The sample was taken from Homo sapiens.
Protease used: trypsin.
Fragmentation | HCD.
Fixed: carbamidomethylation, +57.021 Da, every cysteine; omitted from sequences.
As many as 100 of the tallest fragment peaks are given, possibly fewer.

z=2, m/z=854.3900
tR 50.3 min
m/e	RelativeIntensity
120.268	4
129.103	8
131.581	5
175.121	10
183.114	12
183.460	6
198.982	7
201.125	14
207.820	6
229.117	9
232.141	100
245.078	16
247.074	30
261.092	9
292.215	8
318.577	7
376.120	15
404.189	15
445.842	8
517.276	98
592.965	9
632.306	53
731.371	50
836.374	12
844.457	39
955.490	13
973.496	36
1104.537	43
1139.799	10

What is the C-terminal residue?
That is arginine (R).

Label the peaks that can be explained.
175.121: y1, 232.141: y2, 404.189: y4, 517.276: y5, 632.306: y6, 731.371: y7, 844.457: y8, 973.496: y9, 1104.537: y10, 229.117: b2, 955.490: y9-H2O, 201.125: a2, 245.078: internal DE, 247.074: internal DM, 261.092: internal EM, 376.120: internal MDE

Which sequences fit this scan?
LDMDEMELVDLGDGR, probability 0.90

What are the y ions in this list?
y1, y2, y4, y5, y6, y7, y8, y9 and y10.

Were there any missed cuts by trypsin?
No.

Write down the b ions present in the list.
b2.